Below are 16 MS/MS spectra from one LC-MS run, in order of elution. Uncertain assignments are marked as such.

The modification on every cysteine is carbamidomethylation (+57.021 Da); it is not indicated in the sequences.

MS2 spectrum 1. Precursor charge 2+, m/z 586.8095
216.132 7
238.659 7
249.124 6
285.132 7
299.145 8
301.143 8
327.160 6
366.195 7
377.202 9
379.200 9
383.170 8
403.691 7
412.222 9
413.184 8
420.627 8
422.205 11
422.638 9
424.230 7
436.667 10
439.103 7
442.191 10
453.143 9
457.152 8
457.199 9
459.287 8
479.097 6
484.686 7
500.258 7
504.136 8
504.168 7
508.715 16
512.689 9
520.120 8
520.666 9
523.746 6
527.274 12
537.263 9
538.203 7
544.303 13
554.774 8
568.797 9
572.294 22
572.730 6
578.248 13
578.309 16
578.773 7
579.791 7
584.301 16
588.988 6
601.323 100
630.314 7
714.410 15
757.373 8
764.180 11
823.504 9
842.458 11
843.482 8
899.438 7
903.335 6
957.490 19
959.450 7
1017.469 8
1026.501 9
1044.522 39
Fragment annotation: 216.132 b2; 442.191 b4-NH3; 544.303 a5; 572.294 b5; 584.301 y5-NH3; 601.323 y5; 714.410 y6; 842.458 y7; 899.438 b8; 957.490 y8; 1026.501 y9-H2O; 1044.522 y9
Rank 1: KSN[Deamidated]QIPTEVR, high, 90%; alternatively KSNQ[Deamidated]IPTEVR, very low, 5%
These differ only in where the modification sits.

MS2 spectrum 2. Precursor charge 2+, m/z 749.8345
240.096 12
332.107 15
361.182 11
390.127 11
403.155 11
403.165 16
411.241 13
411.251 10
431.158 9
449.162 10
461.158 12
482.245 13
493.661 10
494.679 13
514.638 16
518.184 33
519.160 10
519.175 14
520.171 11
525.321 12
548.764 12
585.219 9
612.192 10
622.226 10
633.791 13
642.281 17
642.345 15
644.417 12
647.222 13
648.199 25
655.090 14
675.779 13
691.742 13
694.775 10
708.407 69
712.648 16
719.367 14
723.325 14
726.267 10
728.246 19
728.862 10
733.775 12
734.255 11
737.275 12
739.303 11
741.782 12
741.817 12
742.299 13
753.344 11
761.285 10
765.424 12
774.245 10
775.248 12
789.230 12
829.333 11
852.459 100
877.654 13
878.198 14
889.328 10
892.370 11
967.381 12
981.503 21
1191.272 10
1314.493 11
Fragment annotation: 240.096 b2; 332.107 internal DES; 390.127 internal E[Dehydrated]YD; 403.155 b3; 411.241 y3; 482.245 y9-H2O^2; 518.184 b4; 548.764 y10^2; 647.222 b5; 708.407 y6; 734.255 b6; 765.424 y7; 774.245 b7-NH3; 852.459 y8; 981.503 y9
Rank 1: QE[Dehydrated]YDESGPSIVHR, moderate, 75%; alternatively QEYD[Dehydrated]ESGPSIVHR, very low, 10%
These differ only in where the modification sits.

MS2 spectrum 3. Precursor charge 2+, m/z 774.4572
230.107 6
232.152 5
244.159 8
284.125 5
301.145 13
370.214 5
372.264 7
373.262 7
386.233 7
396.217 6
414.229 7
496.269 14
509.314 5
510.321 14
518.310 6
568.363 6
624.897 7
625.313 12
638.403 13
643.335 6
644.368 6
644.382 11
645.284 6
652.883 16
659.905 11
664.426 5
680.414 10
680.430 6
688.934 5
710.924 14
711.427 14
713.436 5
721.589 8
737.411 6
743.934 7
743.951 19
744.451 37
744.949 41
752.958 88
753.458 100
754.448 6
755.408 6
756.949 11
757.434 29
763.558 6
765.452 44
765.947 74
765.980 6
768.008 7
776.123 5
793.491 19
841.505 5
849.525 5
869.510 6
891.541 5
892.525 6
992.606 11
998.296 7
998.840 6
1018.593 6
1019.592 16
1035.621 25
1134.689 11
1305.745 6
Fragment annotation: 230.107 b2; 244.159 y2; 284.125 b3-NH3; 301.145 b3; 372.264 y3; 386.233 a4; 396.217 b4-H2O; 414.229 b4; 496.269 b5-NH3; 509.314 y4; 518.310 y8^2; 625.313 b6-NH3; 644.368 b11-NH3^2; 652.883 b11^2; 659.905 y11^2; 680.414 y5; 737.411 b7-H2O; 755.408 b7; 765.452 p-H2O^2; 765.947 p-NH3^2; 793.491 y6; 1018.593 y8-NH3; 1035.621 y8; 1134.689 y9
Rank 1: QTALVELLK[Carbamyl]HKPK, high, 90%

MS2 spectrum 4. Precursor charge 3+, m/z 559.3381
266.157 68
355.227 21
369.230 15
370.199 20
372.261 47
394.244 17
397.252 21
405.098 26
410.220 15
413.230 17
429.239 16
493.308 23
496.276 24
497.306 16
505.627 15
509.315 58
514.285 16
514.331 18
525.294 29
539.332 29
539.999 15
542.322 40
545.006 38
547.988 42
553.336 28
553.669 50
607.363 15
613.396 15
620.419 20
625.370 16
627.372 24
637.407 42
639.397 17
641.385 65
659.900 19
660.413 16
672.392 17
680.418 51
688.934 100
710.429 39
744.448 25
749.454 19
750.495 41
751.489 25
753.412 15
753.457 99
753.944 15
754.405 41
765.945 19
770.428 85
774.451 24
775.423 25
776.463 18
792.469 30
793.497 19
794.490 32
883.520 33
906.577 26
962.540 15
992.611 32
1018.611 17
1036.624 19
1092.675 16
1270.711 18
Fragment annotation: 355.227 y3-NH3; 372.261 y3; 397.252 y6^2; 429.239 b4; 509.315 y4; 514.331 a5; 525.294 b5-NH3; 542.322 b5; 553.336 p-H2O^3; 553.669 p-NH3^3; 613.396 a6; 641.385 b6; 659.900 y11^2; 680.418 y5; 710.429 y12^2; 753.412 b7-NH3; 765.945 y13-NH3^2; 770.428 b7; 774.451 y13^2; 776.463 y6-NH3; 793.497 y6; 883.520 b8; 906.577 y7; 1018.611 y8-NH3
Rank 1: KQTALVELLK[Carbamyl]HKPK, high, 90%

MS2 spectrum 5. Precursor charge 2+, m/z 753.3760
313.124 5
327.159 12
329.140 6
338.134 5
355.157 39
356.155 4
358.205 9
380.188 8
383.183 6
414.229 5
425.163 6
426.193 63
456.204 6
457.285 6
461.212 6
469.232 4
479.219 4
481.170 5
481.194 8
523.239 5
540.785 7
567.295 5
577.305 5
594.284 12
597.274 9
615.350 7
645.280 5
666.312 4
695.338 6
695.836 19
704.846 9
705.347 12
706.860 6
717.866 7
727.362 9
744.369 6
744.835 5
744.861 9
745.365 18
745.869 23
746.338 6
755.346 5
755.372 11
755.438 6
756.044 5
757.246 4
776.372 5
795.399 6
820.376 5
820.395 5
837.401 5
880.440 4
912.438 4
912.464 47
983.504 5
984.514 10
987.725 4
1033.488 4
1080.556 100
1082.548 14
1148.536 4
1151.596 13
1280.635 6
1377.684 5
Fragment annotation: 355.157 b4; 426.193 b5; 540.785 y10^2; 567.295 y11-H2O^2; 594.284 b7; 695.338 b8; 744.369 p-H2O^2; 744.861 p-NH3^2; 912.464 y8; 983.504 y9; 1080.556 y10; 1151.596 y11
Rank 1: DPAAAPATGNRNTHL, low, 55%

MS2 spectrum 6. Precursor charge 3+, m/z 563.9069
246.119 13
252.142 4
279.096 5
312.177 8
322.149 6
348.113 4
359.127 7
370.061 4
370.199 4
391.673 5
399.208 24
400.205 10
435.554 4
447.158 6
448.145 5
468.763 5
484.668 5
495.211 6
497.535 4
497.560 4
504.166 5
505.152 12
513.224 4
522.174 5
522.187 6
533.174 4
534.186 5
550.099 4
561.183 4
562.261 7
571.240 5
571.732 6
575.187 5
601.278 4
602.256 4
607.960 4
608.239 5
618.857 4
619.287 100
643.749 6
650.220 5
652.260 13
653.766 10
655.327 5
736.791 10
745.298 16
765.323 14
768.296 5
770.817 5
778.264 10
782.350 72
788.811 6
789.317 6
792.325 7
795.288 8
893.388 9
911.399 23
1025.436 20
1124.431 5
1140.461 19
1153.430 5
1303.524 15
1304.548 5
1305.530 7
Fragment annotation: 279.096 internal YD; 312.177 y2; 391.673 y6^2; 399.208 y3; 513.224 y8^2; 562.261 y4; 601.278 y5-H2O; 602.256 y5-NH3; 619.287 y5; 643.749 y10-NH3^2; 652.260 y10^2; 736.791 y11-NH3^2; 745.298 y11^2; 765.323 y6-NH3; 782.350 y6; 788.811 y12^2; 789.317 y12^2+i; 893.388 y7-H2O; 911.399 y7; 1025.436 y8; 1140.461 y9; 1303.524 y10
Rank 1: ISWYDNEYGYSHR, very high, 99%

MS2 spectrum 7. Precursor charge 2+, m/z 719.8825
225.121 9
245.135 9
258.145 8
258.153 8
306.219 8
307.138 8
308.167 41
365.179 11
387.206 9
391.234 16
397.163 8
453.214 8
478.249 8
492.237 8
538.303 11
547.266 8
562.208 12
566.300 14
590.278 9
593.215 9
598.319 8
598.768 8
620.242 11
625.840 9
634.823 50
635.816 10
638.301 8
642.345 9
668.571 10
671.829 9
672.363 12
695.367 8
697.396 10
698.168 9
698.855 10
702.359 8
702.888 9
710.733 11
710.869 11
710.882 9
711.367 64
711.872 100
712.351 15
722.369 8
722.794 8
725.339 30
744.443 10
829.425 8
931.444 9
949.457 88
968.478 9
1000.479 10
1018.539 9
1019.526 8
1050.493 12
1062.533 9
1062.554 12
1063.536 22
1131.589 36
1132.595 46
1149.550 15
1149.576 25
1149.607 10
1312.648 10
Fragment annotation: 258.145 y2-NH3; 308.167 b3; 387.206 b4-H2O; 492.237 y4-NH3; 566.300 y10^2; 634.823 y11^2; 638.301 y5; 710.882 p-H2O^2; 711.367 p-NH3^2; 711.872 p-NH3^2+i; 725.339 y6; 1131.589 y10; 1132.595 y10+i
Rank 1: GIHPT[Dehydrated]IISESFQK, very low, 35%

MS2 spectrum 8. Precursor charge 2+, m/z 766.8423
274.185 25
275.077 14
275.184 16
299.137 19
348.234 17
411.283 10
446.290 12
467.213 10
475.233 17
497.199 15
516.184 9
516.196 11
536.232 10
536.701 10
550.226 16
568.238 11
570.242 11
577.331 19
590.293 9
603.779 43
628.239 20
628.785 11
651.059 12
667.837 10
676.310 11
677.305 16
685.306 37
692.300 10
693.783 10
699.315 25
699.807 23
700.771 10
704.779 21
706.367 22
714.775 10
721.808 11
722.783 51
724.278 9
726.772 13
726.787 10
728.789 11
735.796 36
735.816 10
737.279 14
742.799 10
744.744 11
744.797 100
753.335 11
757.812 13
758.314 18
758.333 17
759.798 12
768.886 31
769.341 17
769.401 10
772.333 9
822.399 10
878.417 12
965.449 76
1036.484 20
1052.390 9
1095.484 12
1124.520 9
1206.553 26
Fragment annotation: 299.137 a2; 446.290 y4; 497.199 b4; 550.226 b5-H2O; 568.238 b5; 577.331 y5; 603.779 y12^2; 676.310 y13-H2O^2; 685.306 y13^2; 706.367 y6; 758.333 p-NH3^2; 878.417 y8; 965.449 y9; 1036.484 y10; 1206.553 y12
Rank 1: YYT[Dehydrated]SASGDEMVSLK, low, 50%; alternatively YYTS[Dehydrated]ASGDEMVSLK, very low, 35%
These differ only in where the modification sits.

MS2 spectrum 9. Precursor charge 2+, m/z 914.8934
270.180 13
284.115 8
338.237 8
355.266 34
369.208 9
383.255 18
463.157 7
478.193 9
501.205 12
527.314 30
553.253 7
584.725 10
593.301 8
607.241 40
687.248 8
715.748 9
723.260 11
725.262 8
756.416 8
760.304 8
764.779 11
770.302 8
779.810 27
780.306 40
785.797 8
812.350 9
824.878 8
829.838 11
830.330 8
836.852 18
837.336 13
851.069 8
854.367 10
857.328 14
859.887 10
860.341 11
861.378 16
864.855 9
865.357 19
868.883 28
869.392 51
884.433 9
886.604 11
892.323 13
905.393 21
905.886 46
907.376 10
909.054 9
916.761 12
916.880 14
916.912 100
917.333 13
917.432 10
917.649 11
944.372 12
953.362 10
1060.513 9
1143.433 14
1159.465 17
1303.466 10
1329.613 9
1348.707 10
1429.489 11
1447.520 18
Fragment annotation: 270.180 b3; 527.314 b6; 607.241 y5; 770.302 y6; 780.306 y14^2; 836.852 y15^2; 857.328 y7; 865.357 y16^2; 905.886 p-H2O^2; 944.372 y8; 1429.489 y13-NH3
Rank 1: VGLIGSCTN[Ammonia-loss]SSYEDMGR, very low, 25%

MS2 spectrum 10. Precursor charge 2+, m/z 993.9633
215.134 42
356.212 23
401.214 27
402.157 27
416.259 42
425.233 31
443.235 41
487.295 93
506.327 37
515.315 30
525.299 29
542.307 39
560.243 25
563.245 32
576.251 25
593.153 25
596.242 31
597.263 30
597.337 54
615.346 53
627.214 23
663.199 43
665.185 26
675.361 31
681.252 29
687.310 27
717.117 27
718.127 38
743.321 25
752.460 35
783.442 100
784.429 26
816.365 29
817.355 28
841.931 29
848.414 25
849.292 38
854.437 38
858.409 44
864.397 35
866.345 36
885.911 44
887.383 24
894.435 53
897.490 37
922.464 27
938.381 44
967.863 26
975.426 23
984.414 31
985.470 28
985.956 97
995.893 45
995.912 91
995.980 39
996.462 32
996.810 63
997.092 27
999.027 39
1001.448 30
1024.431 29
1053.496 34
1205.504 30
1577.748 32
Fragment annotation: 215.134 a2; 356.212 b3; 416.259 y3; 425.233 b4-H2O; 487.295 y4; 542.307 b5; 615.346 y5; 783.442 y7; 816.365 y15^2; 817.355 b7; 864.397 y16-NH3^2; 897.490 y8; 975.426 b9; 985.470 p-NH3^2
Rank 1: EILSVDCSAN[Deamidated]NPAQAQLR, low, 50%

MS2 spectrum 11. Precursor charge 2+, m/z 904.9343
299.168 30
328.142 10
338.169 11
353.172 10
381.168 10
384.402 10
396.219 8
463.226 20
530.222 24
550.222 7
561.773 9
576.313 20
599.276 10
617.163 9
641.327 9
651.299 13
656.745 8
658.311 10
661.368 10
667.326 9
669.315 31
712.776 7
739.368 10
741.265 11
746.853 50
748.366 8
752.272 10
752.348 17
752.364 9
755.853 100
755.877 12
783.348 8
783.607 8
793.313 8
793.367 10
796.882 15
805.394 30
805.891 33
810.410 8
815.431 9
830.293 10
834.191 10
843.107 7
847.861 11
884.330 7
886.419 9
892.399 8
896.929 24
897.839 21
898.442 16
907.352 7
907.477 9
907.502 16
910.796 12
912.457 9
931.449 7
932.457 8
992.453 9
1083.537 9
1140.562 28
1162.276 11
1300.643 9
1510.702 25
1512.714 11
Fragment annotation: 299.168 b3; 396.219 b4; 463.226 y4; 561.773 y11-H2O^2; 576.313 y5; 651.299 b7-H2O; 669.315 b7; 739.368 y6; 746.853 y15-H2O^2; 755.853 y15^2; 793.367 y7-NH3; 796.882 y16-NH3^2; 805.394 y16^2; 805.891 y16^2+i; 810.410 y7; 1083.537 y10; 1140.562 y11; 1510.702 y15
Rank 1: AQVPDSAGTATAYLCGVK, very high, 99%

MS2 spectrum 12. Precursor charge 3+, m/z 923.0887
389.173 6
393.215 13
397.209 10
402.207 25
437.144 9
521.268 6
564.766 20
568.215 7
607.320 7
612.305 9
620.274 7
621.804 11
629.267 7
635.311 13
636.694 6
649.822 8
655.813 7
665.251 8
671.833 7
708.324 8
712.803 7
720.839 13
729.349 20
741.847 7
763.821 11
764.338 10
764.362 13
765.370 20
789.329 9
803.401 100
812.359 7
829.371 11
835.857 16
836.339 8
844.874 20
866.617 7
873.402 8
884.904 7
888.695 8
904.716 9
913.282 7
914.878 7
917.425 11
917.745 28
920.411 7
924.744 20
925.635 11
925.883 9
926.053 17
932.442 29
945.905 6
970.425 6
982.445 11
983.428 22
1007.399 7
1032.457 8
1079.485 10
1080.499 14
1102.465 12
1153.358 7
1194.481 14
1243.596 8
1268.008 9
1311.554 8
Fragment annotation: 393.215 y3; 402.207 y7^2; 437.144 internal CFE; 521.268 y4; 564.766 b10^2; 612.305 b11-H2O^2; 620.274 y10^2; 629.267 b5; 635.311 y5; 671.833 b12^2; 720.839 b13-NH3^2; 729.349 b13^2; 763.821 y13^2; 803.401 y7; 812.359 b7-NH3; 829.371 b7; 835.857 b15-H2O^2; 844.874 b15^2; 884.904 y15^2; 917.425 p-NH3^3; 920.411 y16^2; 932.442 y8; 982.445 b9-NH3
Rank 1: AYHEQLSVAEITN[Deamidated]ACFEPANQM[Oxidation]VK, moderate, 70%; alternatively AYHEQLSVAEITNACFEPANQM[Oxidation]VK selected as M+1, very low, 15%
Either deamidation, or the instrument picked a heavier isotope.

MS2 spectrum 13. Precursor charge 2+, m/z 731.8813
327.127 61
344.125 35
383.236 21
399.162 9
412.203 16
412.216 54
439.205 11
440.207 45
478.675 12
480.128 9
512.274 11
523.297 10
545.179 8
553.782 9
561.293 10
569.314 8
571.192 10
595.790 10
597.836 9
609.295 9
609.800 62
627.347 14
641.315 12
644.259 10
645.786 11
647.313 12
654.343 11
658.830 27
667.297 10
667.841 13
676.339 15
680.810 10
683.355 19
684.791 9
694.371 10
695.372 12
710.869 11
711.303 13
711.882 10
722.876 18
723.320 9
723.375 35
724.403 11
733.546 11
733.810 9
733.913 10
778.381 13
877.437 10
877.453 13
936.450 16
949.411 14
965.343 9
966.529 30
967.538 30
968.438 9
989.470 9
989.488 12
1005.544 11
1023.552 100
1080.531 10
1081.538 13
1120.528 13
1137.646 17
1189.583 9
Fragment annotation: 327.127 b4; 383.236 y3; 412.216 a5; 440.207 b5; 512.274 y9^2; 609.295 b12^2; 658.830 b13^2; 683.355 y13^2; 722.876 p-H2O^2; 723.320 b8; 723.375 p-NH3^2; 966.529 y8; 967.538 y8+i; 1005.544 y9-H2O; 1023.552 y9; 1080.531 b11; 1081.538 b11+i
Rank 1: PGDGIGPELMLHVK, very high, 99%

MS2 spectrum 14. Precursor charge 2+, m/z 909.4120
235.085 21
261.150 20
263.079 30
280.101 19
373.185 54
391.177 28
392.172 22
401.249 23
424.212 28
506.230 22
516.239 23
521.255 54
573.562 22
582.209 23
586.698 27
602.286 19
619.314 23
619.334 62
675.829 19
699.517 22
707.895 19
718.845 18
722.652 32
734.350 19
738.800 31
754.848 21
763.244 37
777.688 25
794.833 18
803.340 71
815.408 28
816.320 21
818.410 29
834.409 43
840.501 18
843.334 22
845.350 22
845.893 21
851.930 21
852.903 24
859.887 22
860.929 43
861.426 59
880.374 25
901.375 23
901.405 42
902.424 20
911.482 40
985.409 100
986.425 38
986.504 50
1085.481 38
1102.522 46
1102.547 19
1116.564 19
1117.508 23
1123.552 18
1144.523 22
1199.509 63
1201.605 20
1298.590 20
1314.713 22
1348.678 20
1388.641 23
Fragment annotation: 373.185 b3; 391.177 y3; 619.334 b5; 734.350 b6; 794.833 y13-NH3^2; 803.340 y13^2; 815.408 b7-H2O; 818.410 y7; 859.887 y14^2; 902.424 b8-H3PO4; 985.409 y8; 986.504 y9-H3PO4; 1116.564 b10-H3PO4; 1199.509 y10; 1298.590 y11
Rank 1: VICFVDVS[Phospho]TLNVEDK, moderate, 65%; alternatively VICFVDVST[Phospho]LNVEDK, very low, 20%
These differ only in where the modification sits.

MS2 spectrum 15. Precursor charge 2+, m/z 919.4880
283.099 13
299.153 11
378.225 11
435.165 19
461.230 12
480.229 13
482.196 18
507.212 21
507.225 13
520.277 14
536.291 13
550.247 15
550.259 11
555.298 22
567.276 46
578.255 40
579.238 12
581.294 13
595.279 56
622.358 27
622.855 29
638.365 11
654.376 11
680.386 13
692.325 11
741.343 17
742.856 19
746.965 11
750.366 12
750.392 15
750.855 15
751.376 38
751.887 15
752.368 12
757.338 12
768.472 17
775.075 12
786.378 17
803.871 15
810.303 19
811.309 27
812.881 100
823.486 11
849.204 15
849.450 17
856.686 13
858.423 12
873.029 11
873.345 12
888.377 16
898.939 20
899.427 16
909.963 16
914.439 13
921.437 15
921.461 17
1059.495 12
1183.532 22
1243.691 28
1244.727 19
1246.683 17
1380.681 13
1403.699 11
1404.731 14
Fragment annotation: no ion series assigned
Rank 1: no peptide assigned

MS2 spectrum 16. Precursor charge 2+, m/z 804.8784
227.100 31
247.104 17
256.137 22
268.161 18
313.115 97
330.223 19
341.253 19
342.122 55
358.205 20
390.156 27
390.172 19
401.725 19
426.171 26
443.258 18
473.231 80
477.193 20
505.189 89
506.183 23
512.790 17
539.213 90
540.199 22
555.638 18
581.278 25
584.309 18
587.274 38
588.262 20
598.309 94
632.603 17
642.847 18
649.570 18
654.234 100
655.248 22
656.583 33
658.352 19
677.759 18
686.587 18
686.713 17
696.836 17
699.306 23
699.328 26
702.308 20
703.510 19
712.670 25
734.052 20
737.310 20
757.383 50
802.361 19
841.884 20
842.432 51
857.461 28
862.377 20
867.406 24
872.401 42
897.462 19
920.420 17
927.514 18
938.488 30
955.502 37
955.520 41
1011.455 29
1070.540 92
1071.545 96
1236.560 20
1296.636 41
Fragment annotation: 313.115 y2; 505.189 internal DPEY; 539.213 y4; 581.278 b6-NH3; 598.309 b6; 654.234 y5; 699.328 internal PFIDPE; 842.432 b8; 938.488 b9-NH3; 955.520 b9; 1011.455 y8; 1070.540 b10; 1071.545 b10+i; 1296.636 b12
Rank 1: VVAVNDPFIDPEYM, high, 85%

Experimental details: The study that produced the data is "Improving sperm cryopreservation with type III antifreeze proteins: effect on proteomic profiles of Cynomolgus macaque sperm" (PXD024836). The sample: organism: Macaca fascicularis; material: sperm. The protein sample was treated with trypsin for digestion. The spectra were recorded on timsTOF Pro.